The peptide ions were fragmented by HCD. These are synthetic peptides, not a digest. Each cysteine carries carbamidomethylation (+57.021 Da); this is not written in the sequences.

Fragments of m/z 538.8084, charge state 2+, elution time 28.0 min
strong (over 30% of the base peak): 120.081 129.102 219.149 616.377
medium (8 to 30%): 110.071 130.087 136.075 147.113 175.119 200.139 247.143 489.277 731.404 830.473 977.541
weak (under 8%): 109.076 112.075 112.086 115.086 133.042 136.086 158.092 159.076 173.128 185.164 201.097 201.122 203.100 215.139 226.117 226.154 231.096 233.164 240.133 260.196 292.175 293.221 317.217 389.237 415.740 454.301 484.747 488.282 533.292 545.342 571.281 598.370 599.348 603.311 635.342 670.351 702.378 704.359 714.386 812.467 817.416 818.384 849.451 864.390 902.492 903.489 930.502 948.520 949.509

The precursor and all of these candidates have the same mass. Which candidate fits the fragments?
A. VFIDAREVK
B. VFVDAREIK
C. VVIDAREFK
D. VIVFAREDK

Best fit: B
Ion matches (b and y): 7 for A, 13 for B, 4 for C and 4 for D.

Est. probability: 0.99
Peaks accounted for: imm R-NH3 = 112.086, imm F = 120.081, y1-H2O = 129.102, y1-NH3 = 130.087, y1 = 147.113, a2 = 219.149, b2 = 247.143, y2 = 260.196, y3 = 389.237, y7(2+) = 415.740, y8(2+) = 489.277, y4 = 545.342, y5-H2O = 598.370, y5-NH3 = 599.348, y5 = 616.377, y6 = 731.404, y7-H2O = 812.467, b7 = 817.416, y7 = 830.473, b8 = 930.502, y8 = 977.541